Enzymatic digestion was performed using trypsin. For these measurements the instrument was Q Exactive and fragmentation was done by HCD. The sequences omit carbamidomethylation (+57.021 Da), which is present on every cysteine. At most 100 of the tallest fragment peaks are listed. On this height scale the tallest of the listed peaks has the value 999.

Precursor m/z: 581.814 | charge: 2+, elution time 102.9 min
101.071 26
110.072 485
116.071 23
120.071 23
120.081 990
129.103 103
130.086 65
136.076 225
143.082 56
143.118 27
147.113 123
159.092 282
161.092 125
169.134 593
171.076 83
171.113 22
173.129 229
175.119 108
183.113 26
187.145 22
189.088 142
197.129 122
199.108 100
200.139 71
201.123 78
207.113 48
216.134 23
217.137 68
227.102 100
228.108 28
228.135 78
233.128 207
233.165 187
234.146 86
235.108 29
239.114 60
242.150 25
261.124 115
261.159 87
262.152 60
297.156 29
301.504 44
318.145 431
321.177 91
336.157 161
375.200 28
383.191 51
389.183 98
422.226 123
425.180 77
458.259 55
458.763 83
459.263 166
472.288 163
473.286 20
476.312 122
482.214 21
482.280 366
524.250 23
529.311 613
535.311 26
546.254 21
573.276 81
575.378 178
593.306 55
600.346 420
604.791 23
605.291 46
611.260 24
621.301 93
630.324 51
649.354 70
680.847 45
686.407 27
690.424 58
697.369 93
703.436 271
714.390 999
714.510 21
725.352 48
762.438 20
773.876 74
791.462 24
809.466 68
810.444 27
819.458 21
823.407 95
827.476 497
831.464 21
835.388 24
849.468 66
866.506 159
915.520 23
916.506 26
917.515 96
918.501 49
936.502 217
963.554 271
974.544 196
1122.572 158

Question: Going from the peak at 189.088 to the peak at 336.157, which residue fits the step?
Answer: A residue mass of 147.068, that of phenylalanine (F), matches the observed gap of 147.069.

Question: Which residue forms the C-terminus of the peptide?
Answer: Arginine (R)

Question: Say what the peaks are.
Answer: 175.119 y1 | 262.152 y2 | 472.288 y4 | 529.311 y5 | 600.346 y6 | 714.390 y7 | 827.476 y8 | 974.544 y9 | 189.088 b2 | 336.157 b3 | 697.369 y7-NH3 | 809.466 y8-H2O | 810.444 y8-NH3 | 171.076 b2-H2O | 318.145 b3-H2O | 546.254 b5-NH3 | 161.092 a2 | 173.129 internal-IS-CO | 183.113 internal-IS-H2O | 200.139 internal-LN-CO | 201.123 internal-IS | 207.113 internal-SF-CO | 228.135 internal-LN | 233.165 internal-FL-CO | 235.108 internal-SF | 261.159 internal-FL | 120.081 F immonium

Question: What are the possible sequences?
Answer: TSFLNAGPISR
Match confidence: 0.99

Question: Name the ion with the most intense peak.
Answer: m/z 714.390 is y7: the last 7 residues (NAGPISR), charge 1+.

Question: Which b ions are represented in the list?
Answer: b2 and b3.